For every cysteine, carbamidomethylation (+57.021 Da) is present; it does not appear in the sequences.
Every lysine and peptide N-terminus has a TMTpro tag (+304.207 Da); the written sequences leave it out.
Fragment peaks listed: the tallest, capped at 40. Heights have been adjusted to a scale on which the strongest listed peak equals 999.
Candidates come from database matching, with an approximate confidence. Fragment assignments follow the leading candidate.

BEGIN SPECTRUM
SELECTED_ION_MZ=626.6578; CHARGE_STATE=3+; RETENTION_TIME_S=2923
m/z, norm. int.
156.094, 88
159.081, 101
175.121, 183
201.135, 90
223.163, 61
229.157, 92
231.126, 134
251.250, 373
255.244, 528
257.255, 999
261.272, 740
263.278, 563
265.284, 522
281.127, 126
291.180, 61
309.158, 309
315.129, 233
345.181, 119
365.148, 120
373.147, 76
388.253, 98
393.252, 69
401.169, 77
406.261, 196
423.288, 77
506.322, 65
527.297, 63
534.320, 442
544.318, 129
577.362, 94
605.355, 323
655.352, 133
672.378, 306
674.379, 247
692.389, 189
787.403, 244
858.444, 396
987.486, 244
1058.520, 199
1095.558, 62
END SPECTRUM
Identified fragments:
  175.12 y1+
  315.13 int ADQ
  406.26 b1+
  506.32 a2+
  527.30 y4-NH3+
  534.32 b2+
  544.32 y4+
  577.36 a3+
  605.36 b3+
  655.35 y5-NH3+
  672.38 y5+
  674.38 b4-H2O+
  692.39 b4+
  787.40 y6+
  858.44 y7+
  987.49 y8+
  1058.52 y9+
Proposed peptide: TQASQAEADQQQIR
Confidence: 99%
Precursor mass error: -2.5 ppm
Share of listed intensity explained: 40%
Bond coverage: 11 of 13
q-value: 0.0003
Precursor neutral mass: 1876.952 Da
Specificity: one end was not made by the enzyme
Stretches of unproven order: Q11-I13

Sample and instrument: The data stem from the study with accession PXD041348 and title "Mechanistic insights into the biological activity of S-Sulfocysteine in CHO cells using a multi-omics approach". Biological source: Cricetulus griseus. Conditions of this sample: run type: fraction series; strain: CHO-K1 GS; material: cells; extract: tryptic peptides, high pH reversed-phase fraction; fraction: fraction 1. Cleavage enzyme: trypsin. Run on timsTOF Pro.